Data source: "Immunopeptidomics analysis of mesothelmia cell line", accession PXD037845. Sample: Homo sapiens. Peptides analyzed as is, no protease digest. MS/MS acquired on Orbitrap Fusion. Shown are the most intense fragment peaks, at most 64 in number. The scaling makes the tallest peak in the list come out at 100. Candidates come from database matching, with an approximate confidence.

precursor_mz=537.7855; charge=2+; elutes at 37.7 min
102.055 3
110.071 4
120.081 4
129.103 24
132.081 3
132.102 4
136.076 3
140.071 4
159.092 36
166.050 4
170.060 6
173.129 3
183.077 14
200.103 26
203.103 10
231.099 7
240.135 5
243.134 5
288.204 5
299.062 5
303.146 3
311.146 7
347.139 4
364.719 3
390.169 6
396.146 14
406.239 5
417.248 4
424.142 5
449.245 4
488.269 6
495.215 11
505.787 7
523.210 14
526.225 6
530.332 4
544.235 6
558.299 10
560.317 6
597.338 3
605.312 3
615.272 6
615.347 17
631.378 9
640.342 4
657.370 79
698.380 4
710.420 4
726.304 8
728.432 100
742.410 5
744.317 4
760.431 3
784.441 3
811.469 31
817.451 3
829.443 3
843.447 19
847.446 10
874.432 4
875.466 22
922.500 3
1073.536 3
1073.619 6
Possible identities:
1. AQM[+15.9949]PTIERL - 99%
Formula: C45H79N13O15S | Share of listed intensity explained: 37% | Bonds covered: 7 of 8 | Protein match: Caspase-4 (CASP4, P49662) | Residues: 357-365 | Taxon: Homo sapiens | Observed mass: 1073.556 Da
Fragment assignments: imm E = 102.06 | y1 = 132.10 | b2-17 = 183.08 | b2 = 200.10 | y2 = 288.20 | b3 = 347.14 | y6^2+ = 364.72 | y3 = 417.25 | prec-64^2+ = 505.79 | y4 = 530.33 | PTIER internal = 597.34 | y5 = 631.38 | y6-18 = 710.42 | y6 = 728.43 | y7-64 = 811.47 | y7 = 875.47